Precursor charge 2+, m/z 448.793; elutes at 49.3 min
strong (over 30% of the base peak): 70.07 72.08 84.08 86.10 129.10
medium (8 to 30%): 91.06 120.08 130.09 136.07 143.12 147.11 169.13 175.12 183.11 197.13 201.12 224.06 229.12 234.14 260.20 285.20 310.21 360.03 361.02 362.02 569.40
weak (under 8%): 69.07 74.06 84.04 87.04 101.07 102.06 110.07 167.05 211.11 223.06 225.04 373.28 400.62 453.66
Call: EVVPVLLK - 0.99
Chemical formula: C43H77N9O11
Calculated mass: 895.5743 Da
Bonds covered: 5 of 7
Protein: Gamma-glutamyl phosphate reductase (proA, A0A0K2GFW8)
Stretches of unproven order: E1-V2, P4-V5
Peak identities: 147.11 [y1], 260.20 [y2], 373.28 [y3], 569.40 [y5], 285.20 [y5²⁺], 229.12 [b2], 129.10 [y1-H2O], 130.09 [y1-NH3], 211.11 [b2-H2O], 102.06 [a1], 201.12 [a2], 169.13 [int VP-CO], 197.13 [int VP], 310.21 [int PVL], 70.07 [Imm-P], 72.08 [Imm-V], 84.04 [Imm-E-H2O], 84.08 [Imm-K-NH3], 86.10 [Imm-L/I]

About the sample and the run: Material from Nitrospira moscoviensis was analysed. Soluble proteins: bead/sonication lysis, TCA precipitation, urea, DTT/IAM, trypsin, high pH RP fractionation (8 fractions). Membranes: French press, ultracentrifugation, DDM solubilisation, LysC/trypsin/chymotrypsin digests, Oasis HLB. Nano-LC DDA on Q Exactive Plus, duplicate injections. Sample details: run type: fraction series; strain: M-1; genome: NZ_CP011801.1; material: cells; medium: NOB mineral salts medium with nitrite; setting: membrane bioreactor, steady state; extract: soluble protein fraction, high pH reversed-phase fractionated; fraction: high pH fraction 3. Protease for the digest: trypsin.